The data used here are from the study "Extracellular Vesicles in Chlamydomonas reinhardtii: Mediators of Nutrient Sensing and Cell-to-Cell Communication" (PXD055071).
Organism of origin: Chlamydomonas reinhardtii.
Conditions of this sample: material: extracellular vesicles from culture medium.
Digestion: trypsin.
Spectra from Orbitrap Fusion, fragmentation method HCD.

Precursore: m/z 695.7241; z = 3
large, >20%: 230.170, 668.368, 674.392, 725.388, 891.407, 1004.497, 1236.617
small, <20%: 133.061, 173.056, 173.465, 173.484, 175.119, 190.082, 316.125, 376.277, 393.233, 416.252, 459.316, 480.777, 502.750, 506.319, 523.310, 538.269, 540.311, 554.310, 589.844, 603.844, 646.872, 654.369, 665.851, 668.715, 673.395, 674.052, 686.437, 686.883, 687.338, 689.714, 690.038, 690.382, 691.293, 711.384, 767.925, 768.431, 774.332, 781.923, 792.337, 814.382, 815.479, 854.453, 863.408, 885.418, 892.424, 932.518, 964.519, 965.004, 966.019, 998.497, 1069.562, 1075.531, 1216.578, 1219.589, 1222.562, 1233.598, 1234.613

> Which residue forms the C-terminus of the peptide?
Lysine [K].

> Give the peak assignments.
y1 +K(tmt)	376.277
y2 +M(ox)	523.310
b3^2 +(tmt)-EK(tmt)D	416.252
b4^2 +E	480.777
b5^2 +F	554.310
b6^2 +V	603.844
b7^2 +E	668.368
b8^2 +N	725.388
b9^2 +I	781.923
y2-CH4SO	459.316
y4-CH4SO	686.437
precursor-CH4SO^3	674.392
precursor-H2O^3	689.714
precursor-NH3^3	690.038
cleaved tag	230.170

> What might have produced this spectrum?
(tmt)-EK(tmt)DEFVENIM(ox)K(tmt) (confidence 99%)

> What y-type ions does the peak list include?
y1 and y2.

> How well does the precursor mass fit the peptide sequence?
Calc. m/z 695.7217, error +3.5 ppm.

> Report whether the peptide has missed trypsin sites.
1 missed, following K2.

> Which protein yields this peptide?
glutamate--tRNA ligase (CHLRE_11g467547v5, A8JF35), residues 280 to 290.